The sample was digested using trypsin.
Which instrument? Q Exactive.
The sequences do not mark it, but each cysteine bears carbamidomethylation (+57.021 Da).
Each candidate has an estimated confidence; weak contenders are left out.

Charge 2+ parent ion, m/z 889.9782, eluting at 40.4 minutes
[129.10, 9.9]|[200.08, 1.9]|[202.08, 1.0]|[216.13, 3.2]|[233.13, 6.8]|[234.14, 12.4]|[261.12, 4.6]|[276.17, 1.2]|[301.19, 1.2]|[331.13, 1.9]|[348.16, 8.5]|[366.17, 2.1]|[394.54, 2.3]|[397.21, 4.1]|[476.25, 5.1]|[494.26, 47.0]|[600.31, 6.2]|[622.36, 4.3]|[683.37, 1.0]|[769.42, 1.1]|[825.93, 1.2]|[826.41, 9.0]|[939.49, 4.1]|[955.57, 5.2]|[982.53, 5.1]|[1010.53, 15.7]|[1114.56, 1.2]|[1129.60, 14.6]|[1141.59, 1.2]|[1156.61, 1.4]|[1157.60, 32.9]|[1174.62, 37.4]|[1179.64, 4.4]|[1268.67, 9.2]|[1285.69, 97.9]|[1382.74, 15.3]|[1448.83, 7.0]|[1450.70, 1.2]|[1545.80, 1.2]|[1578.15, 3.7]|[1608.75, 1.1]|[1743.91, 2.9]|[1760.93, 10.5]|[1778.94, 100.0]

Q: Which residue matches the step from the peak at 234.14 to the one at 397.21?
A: gap=163.07; residue=tyrosine (Y); residue mass=163.06

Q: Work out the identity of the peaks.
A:
| m/z | ion |
|---|---|
| 234.14 | y2 +SK |
| 397.21 | y3 +Y |
| 494.26 | y4 +P |
| 622.36 | y5 +K |
| 769.42 | y6 +F |
| 1179.64 | y10 |
| 1448.83 | y12 +LR |
| 202.08 | b2 +NS |
| 331.13 | b3 +E |
| 600.31 | b5 +LR |
| 826.41 | b7 +PE |
| 939.49 | b8 +L |
| 1010.53 | b9 +A |
| 1157.60 | b10 +F |
| 1285.69 | b11 +K |
| 1382.74 | b12 +P |
| 1545.80 | b13 +Y |
| 216.13 | y2-H2O |
| 476.25 | y4-H2O |
| 1268.67 | b11-NH3 |
| 683.37 | b12-NH3^2 |
| 982.53 | a9 |
| 1129.60 | a10 |
| 1778.94 | precursor |
| 233.13 | int(PY-CO) |
| 261.12 | int(PY) |
| 276.17 | int(FK) |
| 348.16 | int(PYS) |

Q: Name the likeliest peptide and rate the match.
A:
- NSELRPELAFKPYSK, probability 99%

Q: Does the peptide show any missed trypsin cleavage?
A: Missed sites: 0.